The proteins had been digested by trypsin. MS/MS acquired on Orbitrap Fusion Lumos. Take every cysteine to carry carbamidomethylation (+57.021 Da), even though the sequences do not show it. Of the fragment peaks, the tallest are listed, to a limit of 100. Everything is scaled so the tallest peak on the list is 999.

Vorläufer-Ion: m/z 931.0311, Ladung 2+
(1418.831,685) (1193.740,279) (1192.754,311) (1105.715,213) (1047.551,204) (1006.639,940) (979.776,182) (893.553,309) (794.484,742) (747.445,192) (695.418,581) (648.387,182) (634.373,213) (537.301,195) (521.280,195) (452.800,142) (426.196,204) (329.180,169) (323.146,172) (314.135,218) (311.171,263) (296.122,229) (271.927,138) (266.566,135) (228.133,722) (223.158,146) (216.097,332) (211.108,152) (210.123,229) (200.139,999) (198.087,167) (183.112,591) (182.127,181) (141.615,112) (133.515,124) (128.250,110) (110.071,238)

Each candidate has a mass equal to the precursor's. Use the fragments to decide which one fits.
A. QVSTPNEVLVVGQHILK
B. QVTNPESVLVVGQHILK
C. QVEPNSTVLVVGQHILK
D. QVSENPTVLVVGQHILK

B fits best.

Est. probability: 0.99
Identified fragments: 110.071 = immonium H | 198.087 = internal TN-H2O | 200.139 = a2 | 210.123 = b2-H2O | 211.108 = b2-NH3 | 216.097 = internal TN | 228.133 = b2 | 296.122 = internal PES-H2O | 311.171 = b3-H2O | 314.135 = internal PES | 323.146 = internal GQH | 329.180 = b3 | 426.196 = b4-NH3 | 695.418 = y6 | 794.484 = y7 | 893.553 = y8 | 1006.639 = y9 | 1105.715 = y10 | 1418.831 = y13